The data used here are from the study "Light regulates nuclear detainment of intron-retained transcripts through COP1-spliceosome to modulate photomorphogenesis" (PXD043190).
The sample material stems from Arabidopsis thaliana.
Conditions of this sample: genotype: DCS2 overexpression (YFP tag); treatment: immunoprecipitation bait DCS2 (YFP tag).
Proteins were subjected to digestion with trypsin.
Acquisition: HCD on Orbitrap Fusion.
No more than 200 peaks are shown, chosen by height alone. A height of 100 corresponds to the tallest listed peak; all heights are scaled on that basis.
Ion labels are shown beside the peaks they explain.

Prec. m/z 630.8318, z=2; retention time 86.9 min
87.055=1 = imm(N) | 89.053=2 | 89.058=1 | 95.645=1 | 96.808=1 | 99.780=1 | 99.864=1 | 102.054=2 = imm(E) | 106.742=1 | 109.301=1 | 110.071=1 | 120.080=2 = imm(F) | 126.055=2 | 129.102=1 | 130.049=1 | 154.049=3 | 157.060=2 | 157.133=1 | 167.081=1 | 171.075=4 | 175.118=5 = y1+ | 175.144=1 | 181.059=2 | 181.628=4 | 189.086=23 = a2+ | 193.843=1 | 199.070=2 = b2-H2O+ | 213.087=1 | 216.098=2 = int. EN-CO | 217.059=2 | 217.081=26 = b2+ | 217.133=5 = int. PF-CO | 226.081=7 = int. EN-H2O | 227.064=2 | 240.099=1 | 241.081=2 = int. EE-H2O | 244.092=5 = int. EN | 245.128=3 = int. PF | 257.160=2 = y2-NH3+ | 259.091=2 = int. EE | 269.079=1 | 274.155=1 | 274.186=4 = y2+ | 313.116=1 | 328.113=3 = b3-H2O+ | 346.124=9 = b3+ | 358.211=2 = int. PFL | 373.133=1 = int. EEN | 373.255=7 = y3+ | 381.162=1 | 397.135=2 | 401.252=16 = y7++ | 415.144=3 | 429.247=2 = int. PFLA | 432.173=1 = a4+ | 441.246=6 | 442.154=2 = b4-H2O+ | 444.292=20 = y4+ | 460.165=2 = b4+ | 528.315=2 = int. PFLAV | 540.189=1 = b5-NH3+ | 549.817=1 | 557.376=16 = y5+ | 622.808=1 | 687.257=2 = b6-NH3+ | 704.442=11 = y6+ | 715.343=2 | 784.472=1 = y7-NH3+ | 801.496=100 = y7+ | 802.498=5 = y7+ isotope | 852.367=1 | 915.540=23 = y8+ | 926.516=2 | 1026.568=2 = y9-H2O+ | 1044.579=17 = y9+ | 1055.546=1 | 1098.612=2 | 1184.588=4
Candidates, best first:
1. SEENPFLAVVR (confident, 99%)
Modifications: none
Precursor error: -1.5 ppm
Backbone bonds with an ion: 9 of 10
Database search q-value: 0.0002
Measured neutral mass: 1259.649 Da
Peptide ends: one end was not made by the enzyme